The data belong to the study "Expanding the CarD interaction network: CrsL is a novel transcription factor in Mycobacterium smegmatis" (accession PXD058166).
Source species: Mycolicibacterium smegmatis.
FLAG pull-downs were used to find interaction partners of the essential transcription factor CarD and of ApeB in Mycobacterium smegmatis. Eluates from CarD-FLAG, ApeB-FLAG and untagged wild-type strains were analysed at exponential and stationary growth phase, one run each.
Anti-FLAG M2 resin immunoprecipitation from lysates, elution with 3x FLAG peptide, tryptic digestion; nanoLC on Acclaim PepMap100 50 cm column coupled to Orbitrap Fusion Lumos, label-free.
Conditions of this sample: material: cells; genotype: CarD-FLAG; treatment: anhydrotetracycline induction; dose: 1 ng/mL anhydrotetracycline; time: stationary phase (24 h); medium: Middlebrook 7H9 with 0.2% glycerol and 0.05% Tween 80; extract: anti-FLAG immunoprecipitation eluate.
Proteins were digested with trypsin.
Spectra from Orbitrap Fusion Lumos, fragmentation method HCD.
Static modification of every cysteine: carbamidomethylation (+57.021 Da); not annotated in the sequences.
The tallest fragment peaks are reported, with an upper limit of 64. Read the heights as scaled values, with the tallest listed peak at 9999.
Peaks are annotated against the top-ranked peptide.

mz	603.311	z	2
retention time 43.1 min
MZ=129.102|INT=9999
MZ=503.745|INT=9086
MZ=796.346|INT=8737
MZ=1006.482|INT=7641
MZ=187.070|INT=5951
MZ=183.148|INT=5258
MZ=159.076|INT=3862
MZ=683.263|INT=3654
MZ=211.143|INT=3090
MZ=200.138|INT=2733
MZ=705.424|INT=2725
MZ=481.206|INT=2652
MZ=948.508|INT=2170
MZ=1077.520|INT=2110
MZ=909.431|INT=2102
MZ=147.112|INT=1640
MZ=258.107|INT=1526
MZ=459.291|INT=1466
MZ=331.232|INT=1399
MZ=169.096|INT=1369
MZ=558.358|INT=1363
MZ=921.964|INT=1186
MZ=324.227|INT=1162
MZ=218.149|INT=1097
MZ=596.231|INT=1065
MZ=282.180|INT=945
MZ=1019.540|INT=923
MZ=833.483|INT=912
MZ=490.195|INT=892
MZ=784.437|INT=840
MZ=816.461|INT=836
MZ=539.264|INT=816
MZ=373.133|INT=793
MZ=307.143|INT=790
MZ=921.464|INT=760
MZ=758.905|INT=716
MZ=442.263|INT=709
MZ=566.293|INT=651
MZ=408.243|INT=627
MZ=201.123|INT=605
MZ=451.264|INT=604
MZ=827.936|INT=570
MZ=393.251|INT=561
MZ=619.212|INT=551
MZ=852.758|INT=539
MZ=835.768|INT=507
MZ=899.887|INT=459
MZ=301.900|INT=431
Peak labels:
147.11	y1
218.15	y2
331.23	y3
459.29	y4
558.36	y5
705.42	y6
833.48	y7
948.51	y8
1019.54	y9
187.07	b2
258.11	b3
373.13	b4
129.10	y1-H2O
200.14	y2-H2O
201.12	y2-NH3
442.26	y4-NH3
816.46	y7-NH3
159.08	a2
Peptide call: DAADQFVQLAK
Estimated confidence: 99%
Theoretical neutral mass: 1204.6088 Da
Bond coverage: 9 of 10
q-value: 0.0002
From protein: Uncharacterized protein (MSMEG_2820, A0QW60)
Position in protein: 174-184
Precursor neutral mass: 1204.607 Da
Order not shown by the fragments: D1-A2